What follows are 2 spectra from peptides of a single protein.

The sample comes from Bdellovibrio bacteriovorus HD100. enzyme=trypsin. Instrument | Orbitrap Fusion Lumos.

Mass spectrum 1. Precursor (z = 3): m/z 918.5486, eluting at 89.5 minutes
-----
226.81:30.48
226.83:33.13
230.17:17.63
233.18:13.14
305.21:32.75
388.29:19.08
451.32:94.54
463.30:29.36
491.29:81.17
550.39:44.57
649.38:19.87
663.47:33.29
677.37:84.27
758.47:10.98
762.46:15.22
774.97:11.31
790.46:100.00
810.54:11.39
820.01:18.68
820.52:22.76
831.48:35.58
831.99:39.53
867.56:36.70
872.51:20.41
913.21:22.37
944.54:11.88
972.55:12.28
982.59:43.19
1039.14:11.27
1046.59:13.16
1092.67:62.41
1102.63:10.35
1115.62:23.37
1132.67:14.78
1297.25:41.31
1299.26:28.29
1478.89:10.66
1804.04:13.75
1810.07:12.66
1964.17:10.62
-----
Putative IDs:
  [TMTpro]-WWLPLDK[TMTpro]NPQGFLVK[TMTpro] (99%)
Interpreted peaks:
  305.21 intact tag
  451.32 y1
  463.30 a1
  491.29 b1
  550.39 y2
  649.38 a2
  663.47 y3
  677.37 b2
  758.47 internal PLDK[TMTpro]
  762.46 a3
  790.46 b3
  810.54 y4
  820.01 y9(2+)
  820.52 y9(2+) iso1
  831.48 b8(2+)
  831.99 b8(2+) iso1
  867.56 y5
  872.51 internal PLDK[TMTpro]N
  972.55 b11(2+)
  982.59 y12(2+)
  1039.14 y13(2+)
  1092.67 y7
  1102.63 b13(2+)
  1115.62 b6
  1964.17 y12

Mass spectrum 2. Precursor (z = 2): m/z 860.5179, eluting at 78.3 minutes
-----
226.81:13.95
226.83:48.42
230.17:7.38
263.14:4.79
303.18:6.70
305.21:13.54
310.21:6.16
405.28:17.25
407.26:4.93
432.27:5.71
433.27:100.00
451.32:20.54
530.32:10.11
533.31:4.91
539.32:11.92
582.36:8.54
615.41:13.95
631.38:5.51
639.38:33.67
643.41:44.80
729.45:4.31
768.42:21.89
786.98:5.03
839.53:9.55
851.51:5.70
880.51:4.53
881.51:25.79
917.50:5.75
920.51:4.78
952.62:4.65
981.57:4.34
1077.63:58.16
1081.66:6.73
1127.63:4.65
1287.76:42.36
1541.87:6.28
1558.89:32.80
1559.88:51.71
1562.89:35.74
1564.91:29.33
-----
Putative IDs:
  [TMTpro]-QPLPVLEGMK[TMTpro] (99%)
Interpreted peaks:
  305.21 intact tag
  310.21 internal LPV
  405.28 a1
  407.26 internal PLPV
  433.27 b1
  451.32 y1
  530.32 b2
  539.32 y7(2+)
  582.36 y2
  615.41 a3
  639.38 y3
  643.41 b3
  768.42 y4
  839.53 b5
  851.51 precursor-H2O(2+)
  881.51 y5
  952.62 b6
  1077.63 y7
  1081.66 b7
  1287.76 y9

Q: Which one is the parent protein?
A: DUF2066 domain-containing protein (Bd2077, Q6MLD5).

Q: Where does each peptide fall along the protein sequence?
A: WWLPLDKNPQGFLVK (152-166), QPLPVLEGMK (315-324).

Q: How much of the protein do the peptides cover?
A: Of the 390 residues in the protein, the peptides cover 25, or 6%.